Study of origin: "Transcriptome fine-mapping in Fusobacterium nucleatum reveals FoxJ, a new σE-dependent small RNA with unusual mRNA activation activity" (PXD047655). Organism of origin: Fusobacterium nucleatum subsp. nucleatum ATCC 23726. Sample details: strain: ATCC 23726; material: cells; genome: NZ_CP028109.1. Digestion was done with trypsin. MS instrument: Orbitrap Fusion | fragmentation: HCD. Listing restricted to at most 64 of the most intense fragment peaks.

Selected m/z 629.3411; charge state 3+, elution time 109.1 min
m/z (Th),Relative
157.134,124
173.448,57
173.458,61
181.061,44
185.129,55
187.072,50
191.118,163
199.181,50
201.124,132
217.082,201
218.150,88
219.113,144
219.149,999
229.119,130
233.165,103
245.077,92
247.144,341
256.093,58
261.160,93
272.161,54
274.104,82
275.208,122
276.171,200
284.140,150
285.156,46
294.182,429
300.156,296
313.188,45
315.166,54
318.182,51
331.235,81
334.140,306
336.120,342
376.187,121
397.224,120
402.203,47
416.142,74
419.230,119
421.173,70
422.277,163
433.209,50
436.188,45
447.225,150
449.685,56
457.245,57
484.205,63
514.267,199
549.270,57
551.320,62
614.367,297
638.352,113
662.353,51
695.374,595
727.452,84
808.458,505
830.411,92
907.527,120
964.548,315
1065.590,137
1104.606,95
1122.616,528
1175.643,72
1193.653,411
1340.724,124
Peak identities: int. AD (187.07) | int. FA-28 (191.12) | int. DL-28 (201.12) | int. SE (217.08) | int. FA (219.11) | a2 (219.15) | int. DL (229.12) | int. LF-28 (233.17) | b2 (247.14) | int. GSE-18 (256.09) | int. LF (261.16) | int. GSE (274.10) | y2 (275.21) | int. FK (276.17) | int. ADL (300.16) | int. GTGV (315.17) | b3 (318.18) | int. FAD (334.14) | int. DLF (376.19) | int. GSEF (421.17) | y3 (422.28) | b4 (433.21) | int. FADL (447.23) | y4 (551.32) | y5 (638.35) | y13-17^2 (662.35) | y6 (695.37) | y7 (808.46) | y8 (907.53) | y9 (964.55) | y10 (1065.59) | y11-18 (1104.61) | y11 (1122.62) | y12-18 (1175.64) | y12 (1193.65) | y13 (1340.72)
Top candidate: VFADLFAGTGVIGSEFKK (0.99)
Chemical formula: C89H136N20O25
Explained intensity: 70%
Cleavages seen: 15 of 17
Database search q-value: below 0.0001
Protein's organism: Fusobacterium nucleatum
Residues whose order the peaks leave open: V1-F2